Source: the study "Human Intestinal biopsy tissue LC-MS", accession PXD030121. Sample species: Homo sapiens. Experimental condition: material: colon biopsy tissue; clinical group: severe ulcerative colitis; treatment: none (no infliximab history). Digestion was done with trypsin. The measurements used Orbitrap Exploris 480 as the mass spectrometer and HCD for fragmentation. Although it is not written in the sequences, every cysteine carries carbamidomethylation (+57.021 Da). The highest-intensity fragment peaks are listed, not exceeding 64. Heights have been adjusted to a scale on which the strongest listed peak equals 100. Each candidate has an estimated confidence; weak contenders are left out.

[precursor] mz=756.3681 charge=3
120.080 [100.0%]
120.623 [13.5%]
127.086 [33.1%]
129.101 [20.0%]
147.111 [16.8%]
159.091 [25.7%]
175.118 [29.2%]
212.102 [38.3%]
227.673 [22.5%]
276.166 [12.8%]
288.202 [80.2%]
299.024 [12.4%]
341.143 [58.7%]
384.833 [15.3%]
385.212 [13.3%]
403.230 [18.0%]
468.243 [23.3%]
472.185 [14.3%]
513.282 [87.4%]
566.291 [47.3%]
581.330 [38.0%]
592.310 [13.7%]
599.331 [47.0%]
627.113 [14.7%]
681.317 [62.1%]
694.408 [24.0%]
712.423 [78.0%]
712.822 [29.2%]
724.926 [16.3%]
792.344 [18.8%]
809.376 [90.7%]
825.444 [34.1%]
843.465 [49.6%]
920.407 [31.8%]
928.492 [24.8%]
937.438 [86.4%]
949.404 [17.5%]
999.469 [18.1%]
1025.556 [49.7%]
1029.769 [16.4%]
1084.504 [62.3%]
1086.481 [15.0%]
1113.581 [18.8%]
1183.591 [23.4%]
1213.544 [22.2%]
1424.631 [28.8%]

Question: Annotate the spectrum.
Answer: 120.08 Imm-F, 175.12 y1, 212.10 internal PN, 288.20 y2, 341.14 internal PNE, 385.21 b4, 403.23 y3, 468.24 b5-H2O, 472.19 internal MPNE, 566.29 y4, 581.33 b6-H2O, 599.33 b6, 681.32 y5, 694.41 b7-H2O, 712.42 b7, 712.82 y11++, 792.34 y6-NH3, 809.38 y6, 825.44 b8-H2O, 843.47 b8, 920.41 y7-NH3, 937.44 y7, 1084.50 y8, 1183.59 b11, 1213.54 y9, 1424.63 y11

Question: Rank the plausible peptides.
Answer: TPVSTIIMPNEFQQDYDIR
How sure: almost certain, 99%

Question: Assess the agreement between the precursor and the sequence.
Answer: The computed m/z is 756.3719; the error is therefore -5.1 ppm.

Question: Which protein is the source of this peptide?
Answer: Lymphocyte antigen 75 (LY75, O60449), residues 732 to 750.